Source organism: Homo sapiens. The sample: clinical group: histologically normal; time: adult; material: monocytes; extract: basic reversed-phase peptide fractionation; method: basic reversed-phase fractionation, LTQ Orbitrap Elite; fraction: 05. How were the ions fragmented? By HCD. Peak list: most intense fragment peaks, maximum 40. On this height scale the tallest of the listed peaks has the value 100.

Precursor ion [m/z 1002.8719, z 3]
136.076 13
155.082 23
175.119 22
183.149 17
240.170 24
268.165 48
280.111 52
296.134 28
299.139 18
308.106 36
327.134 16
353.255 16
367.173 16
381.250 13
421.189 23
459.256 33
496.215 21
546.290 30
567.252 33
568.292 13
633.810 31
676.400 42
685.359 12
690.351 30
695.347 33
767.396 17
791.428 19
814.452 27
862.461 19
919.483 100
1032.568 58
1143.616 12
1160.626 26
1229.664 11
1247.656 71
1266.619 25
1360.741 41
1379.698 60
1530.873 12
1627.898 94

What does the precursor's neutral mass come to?
3005.594 Da [(m/z − 1.00728) × 3].

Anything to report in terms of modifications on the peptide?
No modification to report.

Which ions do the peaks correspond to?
[(175.119, "y1 +R"), (676.400, "y6"), (791.428, "y7 +D"), (862.461, "y8 +A"), (919.483, "y9 +G"), (1032.568, "y10 +L"), (1160.626, "y11 +Q"), (1247.656, "y12 +S"), (1360.741, "y13 +L"), (1627.898, "y16 +PGI"), (814.452, "y16(2+)"), (296.134, "b3 +TGH"), (367.173, "b4 +A"), (496.215, "b5 +E"), (567.252, "b6 +A"), (695.347, "b7 +K"), (568.292, "b11(2+)"), (1266.619, "b12 +M"), (633.810, "b12(2+)"), (1379.698, "b13 +L"), (690.351, "b13(2+)"), (767.396, "b15(2+) +PG"), (459.256, "y4-NH3"), (155.082, "int. PG"), (268.165, "int. LPG"), (381.250, "int. LPGI"), (685.359, "int. PITEML")]

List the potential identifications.
TGHAEAKPITEMLPGILSQLGADSLTSLR (very high)

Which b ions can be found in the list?
b3, b4, b5, b6, b7, b11, b12, b13 and b15.

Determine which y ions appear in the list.
y1, y6, y7, y8, y9, y10, y11, y12, y13 and y16.

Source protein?
Transcription factor BTF3 homolog 4 (BTF3L4, Q96K17), residues 86 to 114.

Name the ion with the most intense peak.
For m/z 919.483, the assignment is y9: the last 9 residues (GADSLTSLR), charge 1+.